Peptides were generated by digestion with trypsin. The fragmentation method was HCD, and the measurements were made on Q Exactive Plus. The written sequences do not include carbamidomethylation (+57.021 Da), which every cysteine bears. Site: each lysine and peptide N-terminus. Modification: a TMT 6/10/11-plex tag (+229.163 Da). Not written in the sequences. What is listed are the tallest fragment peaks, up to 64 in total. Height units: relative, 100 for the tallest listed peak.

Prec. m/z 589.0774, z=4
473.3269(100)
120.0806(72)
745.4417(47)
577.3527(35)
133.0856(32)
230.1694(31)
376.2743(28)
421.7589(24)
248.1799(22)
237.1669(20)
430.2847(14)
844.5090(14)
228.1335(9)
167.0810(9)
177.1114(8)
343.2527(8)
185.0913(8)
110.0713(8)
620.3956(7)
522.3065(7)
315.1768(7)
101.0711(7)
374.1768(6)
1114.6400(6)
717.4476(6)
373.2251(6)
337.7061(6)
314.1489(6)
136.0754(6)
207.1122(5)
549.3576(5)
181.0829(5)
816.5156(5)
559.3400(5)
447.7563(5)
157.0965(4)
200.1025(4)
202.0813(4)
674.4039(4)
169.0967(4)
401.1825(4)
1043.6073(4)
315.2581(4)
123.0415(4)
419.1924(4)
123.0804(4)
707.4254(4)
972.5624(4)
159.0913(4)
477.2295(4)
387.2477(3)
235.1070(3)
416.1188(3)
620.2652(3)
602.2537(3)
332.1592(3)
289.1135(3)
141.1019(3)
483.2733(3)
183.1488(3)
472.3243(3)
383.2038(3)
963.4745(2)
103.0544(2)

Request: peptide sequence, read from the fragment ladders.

The precursor at m/z 589.0774, charge 4+, has a neutral mass of 2352.280 Da.

From a start of water plus a proton (19.018), the y ions read from the C-terminal end:
y1 376.2743: +357.2565 = K(+229.16)
y2 473.3269: +97.0526 = P
y3 620.3956: +147.0687 = F
y4 707.4254: +87.0298 = S
What is left from the last y ion to MH+: 1645.86 = a stretch of undetermined residues

b ladder, read from the N-terminal end, beginning with a proton (1.007):
b1 343.2527: +342.2454 = L/I with the terminal +229.16
b2 430.2847: +87.0320 = S
b3 577.3527: +147.0680 = F
b4 674.4039: +97.0512 = P
b5 745.4417: +71.0378 = A
b6 844.5090: +99.0673 = V
b7 972.5624: +128.0534 = Q
b8 1043.6073: +71.0449 = A
b9 1114.6400: +71.0327 = A

Joining the ladders at b 1114.6400 and y 707.4254: 532.23 = a stretch of undetermined residues

Sequence with mass gaps: LSFPAVQAA{532.23}SFPK. Each L may be isoleucine.

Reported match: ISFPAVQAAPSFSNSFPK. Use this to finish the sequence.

532.23: PSFSN, 532.228 by calculation
Whole peptide: calculated 2352.288 Da, measured 2352.280.

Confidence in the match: 99%
Peak labels: [(101.0711, "imm. Q"), (120.0806, "imm. F"), (141.1019, "PA-CO internal"), (157.0965, "PS-CO internal"), (167.0810, "PS-H2O internal"), (169.0967, "PA internal"), (185.0913, "PS internal"), (200.1025, "QA internal"), (202.0813, "SN internal"), (207.1122, "SF-CO internal"), (228.1335, "VQ internal"), (230.1694, "tag ion"), (235.1070, "SF internal"), (237.1669, "y2 2+"), (289.1135, "SNS internal"), (314.1489, "SFP-H2O internal"), (315.2581, "a1"), (332.1592, "SFP internal"), (343.2527, "b1"), (376.2743, "y1"), (419.1924, "PSFS internal"), (430.2847, "b2"), (473.3269, "y2"), (549.3576, "a3"), (559.3400, "b3-H2O"), (577.3527, "b3"), (620.2652, "PSFSNS internal"), (620.3956, "y3"), (674.4039, "b4"), (707.4254, "y4"), (717.4476, "a5"), (745.4417, "b5"), (816.5156, "a6"), (844.5090, "b6"), (972.5624, "b7"), (1043.6073, "b8"), (1114.6400, "b9")]